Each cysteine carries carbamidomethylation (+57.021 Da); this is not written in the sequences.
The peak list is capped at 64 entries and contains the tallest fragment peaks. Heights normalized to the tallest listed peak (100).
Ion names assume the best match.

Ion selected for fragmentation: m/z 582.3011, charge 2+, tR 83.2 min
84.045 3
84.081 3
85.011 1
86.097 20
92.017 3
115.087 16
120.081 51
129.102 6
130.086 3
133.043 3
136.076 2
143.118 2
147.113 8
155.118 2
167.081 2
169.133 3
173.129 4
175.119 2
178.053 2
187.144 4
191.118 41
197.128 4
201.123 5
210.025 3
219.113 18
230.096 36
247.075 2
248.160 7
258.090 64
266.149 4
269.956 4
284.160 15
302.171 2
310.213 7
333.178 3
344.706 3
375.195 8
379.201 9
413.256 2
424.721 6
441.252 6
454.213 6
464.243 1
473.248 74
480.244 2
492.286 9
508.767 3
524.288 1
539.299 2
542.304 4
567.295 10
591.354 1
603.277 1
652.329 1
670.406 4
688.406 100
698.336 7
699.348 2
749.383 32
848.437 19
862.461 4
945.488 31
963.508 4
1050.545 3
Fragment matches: y1 +K 147.113, y2 +T 248.160, y3 +M 379.201, y4 +L 492.286, y5 +V 591.354, y6 +P 688.406, y6++ 344.706, y7 +C 848.437, y7++ 424.721, y8 +P 945.488, y8++ 473.248, y9++ +A 508.767, b2 +FA 219.113, y1-H2O 129.102, y1-NH3 130.086, y8-H2O++ 464.243, a2 191.118, internal PV-CO 169.133, internal PV 197.128, internal PC-CO 230.096, internal PC 258.090, internal PVL 310.213, internal PVLM 441.252, internal PCPV 454.213, internal PVLMT 542.304, internal PCPVL 567.295, internal PCPVLM 698.336, imm K-NH3 84.081, imm L/I 86.097, imm F 120.081, imm C(cam) 133.043
Best hit: FAPCPVLMTK [99%]
Mods: only the fixed ones
Elemental formula: C53H86N12O13S2
Monoisotopic mass: 1162.5879 Da
Mass error: -0.2 ppm
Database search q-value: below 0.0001

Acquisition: The sample under study is from Pseudomonas aeruginosa PAO1. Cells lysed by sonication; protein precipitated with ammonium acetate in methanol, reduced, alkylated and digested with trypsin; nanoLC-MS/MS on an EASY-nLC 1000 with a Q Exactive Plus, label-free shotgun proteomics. Experimental condition: strain: PAO1; material: cell lysate; medium: iron-starvation medium. Proteins were cut into peptides with trypsin.